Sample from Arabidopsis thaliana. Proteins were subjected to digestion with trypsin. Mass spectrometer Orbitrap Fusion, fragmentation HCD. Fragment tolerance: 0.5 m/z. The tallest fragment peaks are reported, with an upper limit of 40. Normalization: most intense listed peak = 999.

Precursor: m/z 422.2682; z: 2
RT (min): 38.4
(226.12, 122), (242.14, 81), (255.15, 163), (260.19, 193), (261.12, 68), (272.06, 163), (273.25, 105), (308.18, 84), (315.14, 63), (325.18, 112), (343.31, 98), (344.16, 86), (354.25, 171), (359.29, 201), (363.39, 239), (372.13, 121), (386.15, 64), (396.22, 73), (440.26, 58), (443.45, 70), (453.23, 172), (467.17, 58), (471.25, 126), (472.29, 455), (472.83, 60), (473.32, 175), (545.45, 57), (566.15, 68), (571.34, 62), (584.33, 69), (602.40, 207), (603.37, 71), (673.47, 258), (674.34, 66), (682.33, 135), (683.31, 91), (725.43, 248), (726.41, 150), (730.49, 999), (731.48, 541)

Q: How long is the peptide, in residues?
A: Its length is 9 residues.

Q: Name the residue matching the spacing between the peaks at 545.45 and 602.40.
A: A gap of 56.95 fits glycine (G), residue mass 57.02.

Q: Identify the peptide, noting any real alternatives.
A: IGAGSVVLK (99%)

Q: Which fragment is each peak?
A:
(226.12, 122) none, (242.14, 81) b3, (255.15, 163) none, (260.19, 193) y2, (261.12, 68) none, (272.06, 163) none, (273.25, 105) none, (308.18, 84) none, (315.14, 63) none, (325.18, 112) none, (343.31, 98) none, (344.16, 86) none, (354.25, 171) none, (359.29, 201) y3, (363.39, 239) none, (372.13, 121) none, (386.15, 64) b5, (396.22, 73) none, (440.26, 58) y4-H2O, (443.45, 70) none, (453.23, 172) none, (467.17, 58) none, (471.25, 126) none, (472.29, 455) none, (472.83, 60) none, (473.32, 175) none, (545.45, 57) y5, (566.15, 68) none, (571.34, 62) none, (584.33, 69) b7, (602.40, 207) y6, (603.37, 71) y6 13C, (673.47, 258) y7, (674.34, 66) y7 13C, (682.33, 135) none, (683.31, 91) none, (725.43, 248) none, (726.41, 150) none, (730.49, 999) y8, (731.48, 541) y8 13C